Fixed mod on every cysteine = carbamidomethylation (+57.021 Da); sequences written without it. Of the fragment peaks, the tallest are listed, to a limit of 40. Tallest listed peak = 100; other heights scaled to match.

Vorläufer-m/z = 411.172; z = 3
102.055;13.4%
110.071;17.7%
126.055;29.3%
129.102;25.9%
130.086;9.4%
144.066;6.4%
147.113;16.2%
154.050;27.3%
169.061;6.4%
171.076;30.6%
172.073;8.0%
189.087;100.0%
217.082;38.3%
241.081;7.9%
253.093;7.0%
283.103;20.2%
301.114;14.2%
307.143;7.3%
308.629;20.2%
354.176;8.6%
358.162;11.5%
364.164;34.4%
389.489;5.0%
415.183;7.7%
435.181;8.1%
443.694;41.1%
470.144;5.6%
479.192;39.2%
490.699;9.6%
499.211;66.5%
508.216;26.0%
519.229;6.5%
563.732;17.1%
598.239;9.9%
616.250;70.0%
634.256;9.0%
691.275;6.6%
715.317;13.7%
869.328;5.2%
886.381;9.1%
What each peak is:
y1 +K: 147.113
y2 +C: 307.143
y3 +G: 364.164
y4 +D: 479.192
y5(2+) +H: 308.629
y6 +V: 715.317
y6(2+): 358.162
y7(2+) +N: 415.183
y8 +G: 886.381
y8(2+): 443.694
y9(2+) +E: 508.216
b2 +SE: 217.082
y1-18: 129.102
y1-17: 130.086
y8-17(2+): 435.181
y9-18(2+): 499.211
y10-18(2+): 563.732
a2: 189.087
parent(2+): 616.250
internal GN: 172.073
internal HD: 253.093
internal EGN-18: 283.103
internal EGN: 301.114
internal HDGC: 470.144
imm E: 102.055
imm H: 110.071
Candidates, best first: {"SEEGNVHDGCK": "99%"}
PTMs: only the fixed ones | Bonds covered: 9 of 10 | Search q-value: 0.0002 | Stretches of unproven order: S1-E2

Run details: Sample conditions: run type: standard; material: synthetic tryptic peptide pool. Fragmentation by HCD; spectra measured on Orbitrap Fusion ETD. Material: synthetic peptides.